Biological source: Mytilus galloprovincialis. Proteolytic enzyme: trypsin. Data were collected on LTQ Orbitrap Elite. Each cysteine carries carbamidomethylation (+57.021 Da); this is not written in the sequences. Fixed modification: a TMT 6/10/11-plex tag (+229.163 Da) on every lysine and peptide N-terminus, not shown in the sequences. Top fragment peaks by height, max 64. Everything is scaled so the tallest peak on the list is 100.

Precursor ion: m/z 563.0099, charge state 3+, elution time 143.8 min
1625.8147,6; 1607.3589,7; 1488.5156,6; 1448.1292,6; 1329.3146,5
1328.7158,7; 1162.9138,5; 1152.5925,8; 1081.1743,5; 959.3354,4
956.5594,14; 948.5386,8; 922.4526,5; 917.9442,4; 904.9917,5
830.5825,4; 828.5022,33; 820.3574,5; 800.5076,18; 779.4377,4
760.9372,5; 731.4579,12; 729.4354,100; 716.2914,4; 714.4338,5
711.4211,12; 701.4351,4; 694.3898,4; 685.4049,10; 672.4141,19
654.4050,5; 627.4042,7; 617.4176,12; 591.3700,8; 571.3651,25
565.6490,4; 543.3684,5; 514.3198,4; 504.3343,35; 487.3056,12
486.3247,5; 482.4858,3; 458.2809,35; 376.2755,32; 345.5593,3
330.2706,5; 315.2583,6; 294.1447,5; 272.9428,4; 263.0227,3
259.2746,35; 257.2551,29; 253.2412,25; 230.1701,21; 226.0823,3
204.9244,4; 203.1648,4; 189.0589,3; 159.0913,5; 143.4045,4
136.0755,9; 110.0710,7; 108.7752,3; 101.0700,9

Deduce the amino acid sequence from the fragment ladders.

The precursor m/z of 563.0099 at charge 3+ translates to a neutral mass of 1686.008 Da.

y fragments, read from the C-terminus, starting with one water and one proton (19.018):
y1 376.2755: +357.2577 = K(+229.16)
y2 504.3343: +128.0588 = Q
y3 617.4176: +113.0833 = L/I
y4 731.4579: +114.0403 = N
From the final y ion to the full peptide (MH+): 955.56 = a gap, not read here

b ladder, starting at 1.007 for a proton, read from the N-terminus:
b2 458.2809: +457.2736 = possibly D + L/I, or E + V, or M + P, after taking off the terminal +229.16 (order not shown)
b3 571.3651: +113.0842 = L/I
b4 672.4141: +101.0490 = T
b5 729.4354: +57.0213 = G
b6 828.5022: +99.0668 = V
b7 956.5594: +128.0572 = Q

Together the steps give [457.2736]LTGVQNLQK, with each open stretch written as its mass. L = Leu or Ile.

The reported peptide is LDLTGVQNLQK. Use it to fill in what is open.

457.2736: (tmt)-LD, 457.274 by calculation
The whole peptide comes to 1686.008 Da, against 1686.008 measured.

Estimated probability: 99%
Fragment ions: Imm-Q 101.0700 | tag ion 230.1701 | a1+ 315.2583 | y1+ 376.2755 | b2+ 458.2809 | y2-H2O+ 486.3247 | y2-NH3+ 487.3056 | y2+ 504.3343 | a3+ 543.3684 | b3+ 571.3651 | y3+ 617.4176 | b4-H2O+ 654.4050 | b4+ 672.4141 | a5+ 701.4351 | b5-H2O+ 711.4211 | y4-NH3+ 714.4338 | b5+ 729.4354 | y4+ 731.4579 | a6+ 800.5076 | b6+ 828.5022 | b7+ 956.5594